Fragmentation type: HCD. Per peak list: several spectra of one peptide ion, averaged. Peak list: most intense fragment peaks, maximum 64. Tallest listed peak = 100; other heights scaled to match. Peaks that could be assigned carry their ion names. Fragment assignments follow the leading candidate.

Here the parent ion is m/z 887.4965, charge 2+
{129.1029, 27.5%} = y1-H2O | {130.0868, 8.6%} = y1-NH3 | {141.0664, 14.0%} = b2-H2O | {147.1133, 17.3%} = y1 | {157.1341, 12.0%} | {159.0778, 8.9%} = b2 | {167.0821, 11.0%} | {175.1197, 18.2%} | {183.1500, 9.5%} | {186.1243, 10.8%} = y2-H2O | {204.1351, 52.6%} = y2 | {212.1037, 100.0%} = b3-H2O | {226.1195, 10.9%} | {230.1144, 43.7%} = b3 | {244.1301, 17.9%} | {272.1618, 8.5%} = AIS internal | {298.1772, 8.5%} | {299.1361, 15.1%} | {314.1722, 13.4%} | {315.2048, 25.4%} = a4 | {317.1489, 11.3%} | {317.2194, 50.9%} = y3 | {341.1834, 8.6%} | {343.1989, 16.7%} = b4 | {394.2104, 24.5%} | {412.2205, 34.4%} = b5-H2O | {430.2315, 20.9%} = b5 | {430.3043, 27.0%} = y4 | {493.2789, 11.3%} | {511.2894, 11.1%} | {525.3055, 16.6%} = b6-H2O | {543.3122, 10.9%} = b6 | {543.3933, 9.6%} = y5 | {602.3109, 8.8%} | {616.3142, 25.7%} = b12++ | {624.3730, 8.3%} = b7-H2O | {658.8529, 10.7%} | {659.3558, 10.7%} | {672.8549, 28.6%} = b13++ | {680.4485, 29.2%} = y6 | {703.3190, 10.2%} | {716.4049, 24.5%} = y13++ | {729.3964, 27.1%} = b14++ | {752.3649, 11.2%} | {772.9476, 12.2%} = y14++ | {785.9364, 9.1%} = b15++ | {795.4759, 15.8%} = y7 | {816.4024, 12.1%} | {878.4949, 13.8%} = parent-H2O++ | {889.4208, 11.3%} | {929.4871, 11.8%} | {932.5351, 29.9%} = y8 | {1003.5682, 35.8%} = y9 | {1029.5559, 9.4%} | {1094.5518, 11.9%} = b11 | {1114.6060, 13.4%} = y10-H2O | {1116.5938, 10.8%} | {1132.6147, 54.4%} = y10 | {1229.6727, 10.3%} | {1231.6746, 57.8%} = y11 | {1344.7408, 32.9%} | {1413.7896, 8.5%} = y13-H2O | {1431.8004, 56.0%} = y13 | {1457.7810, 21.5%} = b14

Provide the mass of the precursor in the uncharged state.
(m/z − 1.00728) × 2 = 1772.978 Da.

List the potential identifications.
GTAISLVEAHDHLLLGK
Confidence in the match: very high

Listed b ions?
b2, b3, b4, b5, b6, b11, b12, b13, b14 and b15.